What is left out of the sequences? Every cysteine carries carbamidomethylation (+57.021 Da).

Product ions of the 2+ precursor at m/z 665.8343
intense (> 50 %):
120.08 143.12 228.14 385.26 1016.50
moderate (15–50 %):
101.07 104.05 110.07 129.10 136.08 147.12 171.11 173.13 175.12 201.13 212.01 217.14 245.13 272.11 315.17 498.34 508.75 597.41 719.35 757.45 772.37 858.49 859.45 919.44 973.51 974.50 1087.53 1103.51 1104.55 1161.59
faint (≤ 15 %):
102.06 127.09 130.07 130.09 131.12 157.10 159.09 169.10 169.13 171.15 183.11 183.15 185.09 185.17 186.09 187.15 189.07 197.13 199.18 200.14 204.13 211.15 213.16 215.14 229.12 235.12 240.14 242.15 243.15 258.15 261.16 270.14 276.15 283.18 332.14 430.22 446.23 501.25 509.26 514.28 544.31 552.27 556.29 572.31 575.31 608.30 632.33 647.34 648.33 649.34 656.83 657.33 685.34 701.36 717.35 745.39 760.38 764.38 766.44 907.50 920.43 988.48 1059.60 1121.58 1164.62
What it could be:
1. GGLSPFSEYAFR 99%
Chemical formula: C62H87N15O18
Precursor error: +14.0 ppm
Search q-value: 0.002
Source protein: Receptor-type tyrosine-protein phosphatase F (PTPRF, P10586)
Species: Homo sapiens
Neutral mass: 1329.654 Da
Specificity: one end was not made by the enzyme
Stretches of unproven order: G1-L3, Y9-F11
Fragment ions:
102.06,Imm-E
120.08,Imm-F
136.08,Imm-Y
175.12,y1
200.14,a3
228.14,b3
240.14,GLS-18 internal
258.15,GLS internal
315.17,b4
508.75,y8^2+
552.27,y9^2+
556.29,y4
656.83,p-18^2+
657.33,p-17^2+
685.34,y5
772.37,y6
919.44,y7
920.43,b9-18
1016.50,y8
1103.51,y9

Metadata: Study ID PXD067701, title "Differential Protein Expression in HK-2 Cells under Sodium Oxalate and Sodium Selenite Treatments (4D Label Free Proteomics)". Sample: Homo sapiens. Experimental condition: strain: HK-2; material: cells. The digestion used trypsin. Instrument = Q Exactive; fragmentation = HCD.